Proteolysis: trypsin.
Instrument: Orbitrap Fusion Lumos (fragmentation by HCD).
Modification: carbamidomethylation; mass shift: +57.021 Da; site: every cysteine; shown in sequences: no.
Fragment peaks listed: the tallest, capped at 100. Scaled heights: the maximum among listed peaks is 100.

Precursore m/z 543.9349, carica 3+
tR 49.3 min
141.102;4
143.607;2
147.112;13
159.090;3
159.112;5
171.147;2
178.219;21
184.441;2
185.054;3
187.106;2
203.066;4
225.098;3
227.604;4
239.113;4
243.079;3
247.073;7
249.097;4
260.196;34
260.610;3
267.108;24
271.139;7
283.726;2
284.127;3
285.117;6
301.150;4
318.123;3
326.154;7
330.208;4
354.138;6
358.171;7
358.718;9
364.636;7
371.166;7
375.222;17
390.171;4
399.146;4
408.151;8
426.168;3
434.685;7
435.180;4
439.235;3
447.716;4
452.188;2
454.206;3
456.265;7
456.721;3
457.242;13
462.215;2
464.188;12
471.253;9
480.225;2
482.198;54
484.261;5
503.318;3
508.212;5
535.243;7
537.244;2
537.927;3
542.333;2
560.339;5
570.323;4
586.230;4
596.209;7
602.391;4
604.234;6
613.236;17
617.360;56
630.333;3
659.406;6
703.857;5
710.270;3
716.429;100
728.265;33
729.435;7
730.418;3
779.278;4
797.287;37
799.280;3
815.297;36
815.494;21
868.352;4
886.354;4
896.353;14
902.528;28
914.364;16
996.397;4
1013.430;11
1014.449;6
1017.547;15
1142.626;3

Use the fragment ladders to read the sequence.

Neutral mass 1628.783 Da (precursor m/z 543.9349, 3+).

y-ion series, C-terminus onward, starting at 19.018 (water plus a proton):
y1 147.112: +128.094 = K
y2 260.196: +113.084 = L/I
y3 375.222: +115.026 = D
y? 617.360: +242.138 = a gap consistent with E + L/I, or K + N
y? 716.429: +99.069 = V
y? 815.494: +99.065 = V
y? 902.528: +87.034 = S
y? 1017.547: +115.019 = D
Intact peptide (MH+) less the final y ion: 612.24 = a gap (residues unknown)

Beginning at a proton (1.007), read the b ions from the N-terminus:
b2 267.108: +266.101 = a gap consistent with E + H
b3 354.138: +87.030 = S
b4 482.198: +128.060 = Q
b5 613.236: +131.038 = M
b6 728.265: +115.029 = D
b7 815.297: +87.032 = S
b8 914.364: +99.067 = V
b9 1013.430: +99.066 = V

Together the steps give (266.101 Da)SQMDSVV(242.138 Da)DLK, with each open stretch written as its mass. I and L are not distinguished.

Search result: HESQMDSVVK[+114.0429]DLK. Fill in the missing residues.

266.101: HE, 266.102 by calculation
242.138: K[+114.0429], 242.138 by calculation
Total: 1628.783 Da calculated, 1628.783 Da from the precursor.

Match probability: 0.99
Peaks accounted for: 147.112 y1, 159.112 internal-SV-CO, 185.054 internal-DS-H2O, 187.106 internal-SV, 203.066 internal-DS, 239.113 a2, 247.073 internal-MD, 249.097 b2-H2O, 260.196 y2, 267.108 b2, 354.138 b3, 358.171 internal-K[+114.0429]D, 358.718 y5 2+, 364.636 b6 2+, 375.222 y3, 399.146 b7-H2O 2+, 408.151 b7 2+, 454.206 a4, 457.242 internal-VK[+114.0429]D, 464.188 b4-H2O, 471.253 internal-K[+114.0429]DL, 482.198 b4, 537.927 precursor-H2O 3+, 570.323 internal-VK[+114.0429]DL, 596.209 b5-NH3, 613.236 b5, 617.360 y4, 716.429 y5, 728.265 b6, 797.287 b7-H2O, 815.297 b7, 815.494 y6, 896.353 b8-H2O, 902.528 y7, 914.364 b8, 996.397 b9-NH3, 1013.430 b9, 1017.547 y8